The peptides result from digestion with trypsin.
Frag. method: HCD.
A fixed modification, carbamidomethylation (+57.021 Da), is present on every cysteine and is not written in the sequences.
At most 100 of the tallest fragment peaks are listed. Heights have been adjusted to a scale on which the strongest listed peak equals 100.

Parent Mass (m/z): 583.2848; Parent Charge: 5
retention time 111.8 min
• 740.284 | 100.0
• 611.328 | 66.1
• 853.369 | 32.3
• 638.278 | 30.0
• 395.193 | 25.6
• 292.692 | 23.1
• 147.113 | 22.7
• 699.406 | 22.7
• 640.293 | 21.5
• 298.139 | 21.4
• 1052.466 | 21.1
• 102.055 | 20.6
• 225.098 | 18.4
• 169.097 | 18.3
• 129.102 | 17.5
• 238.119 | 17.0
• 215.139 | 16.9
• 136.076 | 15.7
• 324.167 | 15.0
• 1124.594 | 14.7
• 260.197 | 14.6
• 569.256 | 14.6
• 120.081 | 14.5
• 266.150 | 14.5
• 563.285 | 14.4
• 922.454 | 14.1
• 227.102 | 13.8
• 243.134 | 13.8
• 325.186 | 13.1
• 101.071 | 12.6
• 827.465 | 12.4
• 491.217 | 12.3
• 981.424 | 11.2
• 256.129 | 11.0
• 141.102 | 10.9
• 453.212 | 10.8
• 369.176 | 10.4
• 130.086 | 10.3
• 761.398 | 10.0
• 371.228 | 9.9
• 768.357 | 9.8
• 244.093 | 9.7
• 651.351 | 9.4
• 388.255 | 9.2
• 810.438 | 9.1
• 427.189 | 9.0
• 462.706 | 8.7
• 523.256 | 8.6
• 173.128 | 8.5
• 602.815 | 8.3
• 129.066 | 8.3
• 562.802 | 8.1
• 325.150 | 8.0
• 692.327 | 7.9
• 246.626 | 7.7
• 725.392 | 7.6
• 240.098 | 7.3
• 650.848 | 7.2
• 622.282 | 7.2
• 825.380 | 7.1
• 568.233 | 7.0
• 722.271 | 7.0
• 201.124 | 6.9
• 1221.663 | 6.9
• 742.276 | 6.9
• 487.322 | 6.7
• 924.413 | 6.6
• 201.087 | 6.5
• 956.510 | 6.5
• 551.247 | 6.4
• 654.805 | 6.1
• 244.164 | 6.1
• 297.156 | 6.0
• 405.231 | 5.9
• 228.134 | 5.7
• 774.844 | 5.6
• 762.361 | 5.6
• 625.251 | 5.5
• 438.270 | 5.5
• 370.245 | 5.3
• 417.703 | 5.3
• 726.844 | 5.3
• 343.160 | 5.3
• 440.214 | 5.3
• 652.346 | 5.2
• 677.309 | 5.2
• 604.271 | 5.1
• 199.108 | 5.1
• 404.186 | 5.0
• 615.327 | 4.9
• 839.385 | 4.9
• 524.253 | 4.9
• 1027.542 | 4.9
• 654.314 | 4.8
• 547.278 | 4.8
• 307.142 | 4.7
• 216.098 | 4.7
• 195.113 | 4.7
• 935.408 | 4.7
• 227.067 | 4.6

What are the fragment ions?
147.113,y1 +K
260.197,y2 +L
388.255,y3 +Q
487.322,y4 +V
244.164,y4++
292.692,y5++ +P
699.406,y6 +D
827.465,y7 +Q
956.510,y8 +E
1027.542,y9 +A
1124.594,y10 +P
562.802,y10++
1221.663,y11 +P
611.328,y11++
225.098,b2 +SH
324.167,b3 +V
453.212,b4 +E
568.233,b5 +D
625.251,b6 +G
740.284,b7 +D
853.369,b8 +I
427.189,b8++
924.413,b9 +A
462.706,b9++
981.424,b10 +G
491.217,b10++
1052.466,b11 +A
129.102,y1-H2O
130.086,y1-NH3
370.245,y3-H2O
371.228,y3-NH3
810.438,y7-NH3
405.231,y7-H2O++
602.815,y11-NH3++
922.454,y18-NH3++
722.271,b7-H2O
129.066,internal AG
141.102,internal AP-CO
169.097,internal AP
195.113,internal PP
199.108,internal PE-CO
201.087,internal EA
216.098,internal QD-CO
227.102,internal PE
228.134,internal VQ
238.119,internal PAS-H2O
244.093,internal QD
256.129,internal PAS
266.150,internal APP
297.156,internal AGAP
298.139,internal PEA
325.186,internal PVQ
343.160,internal PASS
395.193,internal PEAP
438.270,internal PVQL
440.214,internal QDPV
563.285,internal PEAPPA
569.256,internal PASSPE
638.278,internal PPAEQD
101.071,immonium Q
102.055,immonium E

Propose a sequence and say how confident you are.
SHVEDGDIAGAPASSPEAPPAEQDPVQLK (99%)

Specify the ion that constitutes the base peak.
At m/z 740.284: b7, corresponding to the first 7 residues (SHVEDGD), charge 1+.

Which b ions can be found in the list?
b2, b3, b4, b5, b6, b7, b8, b9, b10 and b11.